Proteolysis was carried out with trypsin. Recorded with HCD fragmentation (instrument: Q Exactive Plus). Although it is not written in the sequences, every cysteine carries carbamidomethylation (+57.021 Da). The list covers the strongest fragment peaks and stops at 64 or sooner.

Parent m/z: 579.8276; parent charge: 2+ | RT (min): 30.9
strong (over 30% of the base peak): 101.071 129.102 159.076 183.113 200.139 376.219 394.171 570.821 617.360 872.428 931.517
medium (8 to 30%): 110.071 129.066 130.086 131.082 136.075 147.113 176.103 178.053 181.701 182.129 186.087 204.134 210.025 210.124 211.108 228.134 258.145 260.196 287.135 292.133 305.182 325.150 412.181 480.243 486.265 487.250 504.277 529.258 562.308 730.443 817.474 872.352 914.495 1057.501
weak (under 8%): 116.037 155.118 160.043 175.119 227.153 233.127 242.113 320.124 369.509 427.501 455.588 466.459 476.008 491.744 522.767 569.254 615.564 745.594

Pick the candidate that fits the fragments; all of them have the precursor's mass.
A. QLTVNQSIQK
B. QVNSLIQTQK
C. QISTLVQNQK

Final answer: B, QVNSLIQTQK. b and y ions matched in the spectrum: 1 for A, 8 for B and 1 for C.

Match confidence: 99%
Annotated peaks: {"a1": 101.071, "a2": 200.139, "y3": 376.219, "y5": 617.360, "precursor-18(2+)": 570.821, "y1-18": 129.102, "y8": 931.517, "y1": 147.113, "y7": 817.474, "b2": 228.134, "y4": 504.277, "y1-17": 130.086, "y2-17": 258.145, "b2-18": 210.124, "y4-17": 487.250, "y6": 730.443, "b2-17": 211.108, "b4-17": 412.181, "b3-17": 325.150, "y8-17": 914.495, "y4-18": 486.265}